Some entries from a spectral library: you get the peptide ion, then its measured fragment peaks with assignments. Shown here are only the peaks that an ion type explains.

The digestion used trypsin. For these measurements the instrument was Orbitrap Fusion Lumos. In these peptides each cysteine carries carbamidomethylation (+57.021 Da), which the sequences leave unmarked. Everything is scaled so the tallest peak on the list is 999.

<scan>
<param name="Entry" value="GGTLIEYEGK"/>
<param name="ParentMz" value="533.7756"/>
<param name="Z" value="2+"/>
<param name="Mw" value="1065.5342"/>
<mz>102.055 129.102 130.086 136.076 147.113 186.124 187.144 188.103 197.129 198.087 204.134 215.139 216.098 243.135 293.113 301.187 311.172 315.167 329.182 333.177 467.745 496.242 607.273 625.282 738.365 851.447</mz>
<intensity>133 376 148 209 263 85 198 80 114 166 399 167 398 108 74 89 226 157 95 162 85 383 182 595 999 230</intensity>
<annotation>"Imm-E" "y1-18" "y1-17" "Imm-Y" "y1" "y2-18" "int(TL-28)" "a3" "int(TL-18)" "b3-18" "y2" "int(TL)" "b3" "int(IE)" "int(EY)" "a4" "b4-18" "y3-18" "b4" "y3" "y8-18^2+" "y4" "y5-18" "y5" "y6" "y7"</annotation>
</scan>
Estimated confidence: secure, 99%